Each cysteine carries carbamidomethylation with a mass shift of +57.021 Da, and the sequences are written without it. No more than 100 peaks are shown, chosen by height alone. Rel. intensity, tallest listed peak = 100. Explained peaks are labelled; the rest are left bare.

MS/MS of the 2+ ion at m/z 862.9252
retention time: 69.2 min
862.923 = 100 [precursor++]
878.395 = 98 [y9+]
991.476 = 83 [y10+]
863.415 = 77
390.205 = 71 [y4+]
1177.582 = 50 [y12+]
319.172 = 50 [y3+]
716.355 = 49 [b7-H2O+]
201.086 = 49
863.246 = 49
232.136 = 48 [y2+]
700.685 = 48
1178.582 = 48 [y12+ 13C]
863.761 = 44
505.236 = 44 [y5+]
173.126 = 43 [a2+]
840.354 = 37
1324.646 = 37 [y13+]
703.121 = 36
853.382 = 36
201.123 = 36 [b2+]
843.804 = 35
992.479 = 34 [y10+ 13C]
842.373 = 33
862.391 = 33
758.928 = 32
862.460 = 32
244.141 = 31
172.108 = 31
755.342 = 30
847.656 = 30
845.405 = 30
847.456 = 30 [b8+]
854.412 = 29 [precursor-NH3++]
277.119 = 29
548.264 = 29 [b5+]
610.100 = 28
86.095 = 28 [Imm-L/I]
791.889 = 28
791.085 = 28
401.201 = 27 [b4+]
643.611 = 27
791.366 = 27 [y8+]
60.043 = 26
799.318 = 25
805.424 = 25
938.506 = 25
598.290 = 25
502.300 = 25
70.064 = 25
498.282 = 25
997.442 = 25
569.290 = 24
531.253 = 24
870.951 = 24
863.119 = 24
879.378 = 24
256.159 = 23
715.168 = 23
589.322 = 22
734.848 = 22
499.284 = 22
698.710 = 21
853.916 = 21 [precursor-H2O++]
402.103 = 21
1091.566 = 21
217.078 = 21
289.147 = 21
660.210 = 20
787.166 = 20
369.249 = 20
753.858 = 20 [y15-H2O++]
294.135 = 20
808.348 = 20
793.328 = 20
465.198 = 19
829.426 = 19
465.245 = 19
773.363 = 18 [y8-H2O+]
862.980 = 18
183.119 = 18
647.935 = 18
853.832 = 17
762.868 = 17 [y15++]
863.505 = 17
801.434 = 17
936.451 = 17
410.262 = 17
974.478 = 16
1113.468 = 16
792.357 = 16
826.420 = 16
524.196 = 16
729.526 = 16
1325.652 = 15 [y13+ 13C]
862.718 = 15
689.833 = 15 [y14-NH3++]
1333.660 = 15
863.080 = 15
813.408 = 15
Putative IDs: {"SLEAFSVLSNATDASGR": "99%"}
Theoretical neutral mass: 1723.8377 Da
Precursor error: -1.1 ppm
Explained intensity: 36%
Bond coverage: 10 of 16
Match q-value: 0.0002
Protein match: Agmatine deiminase (L484_005320, W9R8W8)
Location: 252-268
Residues the ladder does not order: S1-L2, E3-A4, S6-V7, N10-T12, G16-R17

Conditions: The origin of the sample is Morus alba. Experimental condition: material: suspension culture cells; extract: total protein, phenol extraction, tryptic digest; time: 48 h. Proteolysis was carried out with trypsin. Instrument used: 6550 iFunnel Q-TOF LC/MS. Fragmentation used: CID.